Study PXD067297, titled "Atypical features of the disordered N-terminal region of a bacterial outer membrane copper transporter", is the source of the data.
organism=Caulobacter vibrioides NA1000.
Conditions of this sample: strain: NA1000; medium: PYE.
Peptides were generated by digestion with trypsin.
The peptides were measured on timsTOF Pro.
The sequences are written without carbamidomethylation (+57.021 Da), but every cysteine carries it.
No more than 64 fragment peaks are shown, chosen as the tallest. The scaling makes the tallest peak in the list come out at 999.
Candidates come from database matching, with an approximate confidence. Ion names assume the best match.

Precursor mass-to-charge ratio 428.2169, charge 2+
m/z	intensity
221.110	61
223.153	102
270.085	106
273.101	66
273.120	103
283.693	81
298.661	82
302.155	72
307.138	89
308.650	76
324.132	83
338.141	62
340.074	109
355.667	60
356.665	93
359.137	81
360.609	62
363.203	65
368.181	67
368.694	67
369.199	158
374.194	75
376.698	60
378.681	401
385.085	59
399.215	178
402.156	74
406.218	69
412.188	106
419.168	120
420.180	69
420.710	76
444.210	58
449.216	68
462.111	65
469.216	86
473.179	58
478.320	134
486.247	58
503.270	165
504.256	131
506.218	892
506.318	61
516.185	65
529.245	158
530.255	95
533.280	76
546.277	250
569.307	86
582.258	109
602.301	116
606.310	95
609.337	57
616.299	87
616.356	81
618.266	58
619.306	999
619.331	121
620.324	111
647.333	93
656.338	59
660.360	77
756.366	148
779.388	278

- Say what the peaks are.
  273.120 -> y2-NH3, 378.681 -> y6^2, 402.156 -> y3-NH3, 506.218 -> y4, 619.306 -> y5, 756.366 -> y6

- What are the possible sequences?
  #1 VHISEDR [0.85]
#2 another sequence or form [0.15]